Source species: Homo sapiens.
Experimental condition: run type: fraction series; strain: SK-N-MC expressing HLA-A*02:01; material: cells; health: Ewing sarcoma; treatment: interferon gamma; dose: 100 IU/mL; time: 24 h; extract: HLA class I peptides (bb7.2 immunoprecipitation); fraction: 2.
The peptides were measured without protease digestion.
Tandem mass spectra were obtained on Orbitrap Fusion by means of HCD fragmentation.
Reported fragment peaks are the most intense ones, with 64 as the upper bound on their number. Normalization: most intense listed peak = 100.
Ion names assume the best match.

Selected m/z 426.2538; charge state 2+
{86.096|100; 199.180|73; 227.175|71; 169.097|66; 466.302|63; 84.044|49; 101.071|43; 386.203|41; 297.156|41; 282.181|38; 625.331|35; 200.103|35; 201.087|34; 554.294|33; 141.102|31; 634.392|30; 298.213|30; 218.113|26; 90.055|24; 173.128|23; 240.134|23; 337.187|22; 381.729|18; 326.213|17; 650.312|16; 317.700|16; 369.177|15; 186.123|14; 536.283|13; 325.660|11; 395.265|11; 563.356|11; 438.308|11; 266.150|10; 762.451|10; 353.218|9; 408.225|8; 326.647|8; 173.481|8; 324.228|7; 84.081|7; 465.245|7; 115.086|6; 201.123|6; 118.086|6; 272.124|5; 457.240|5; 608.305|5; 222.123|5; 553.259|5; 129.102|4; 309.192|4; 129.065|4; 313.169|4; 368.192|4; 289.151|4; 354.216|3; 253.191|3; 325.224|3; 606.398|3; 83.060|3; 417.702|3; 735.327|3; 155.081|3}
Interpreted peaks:
90.06: y1 +A
218.11: y2 +Q
289.15: y3 +A
386.20: y4 +P
457.24: y5 +A
554.29: y6 +P
625.33: y7 +A
227.18: b2 +LL
298.21: b3 +A
395.27: b4 +P
466.30: b5 +A
563.36: b6 +P
634.39: b7 +A
762.45: b8 +Q
200.10: y2-H2O
201.09: y2-NH3
272.12: y3-NH3
368.19: y4-H2O
369.18: y4-NH3
608.31: y7-NH3
199.18: a2
438.31: a5
606.40: a7
141.10: int(AP-CO)
169.10: int(AP)
240.13: int(APA)
266.15: int(PAP)
282.18: int(LAP)
297.16: int(PAQ)
337.19: int(APAP)
353.22: int(LAPA)
465.25: int(PAPAQ)
84.04: immonium Q-NH3
86.10: immonium L/I
101.07: immonium Q
Suggested sequence: LLAPAPAQA
How sure: secure, 99%
Formula: C39H66N10O11; Theoretical neutral mass: 850.4913 Da; Precursor error: +2.1 ppm; Explained intensity: 81%; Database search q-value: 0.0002; Protein: Sin3 histone deacetylase corepressor complex component SDS3 (SUDS3, Q9H7L9); Species: Homo sapiens; Residues the ladder does not order: none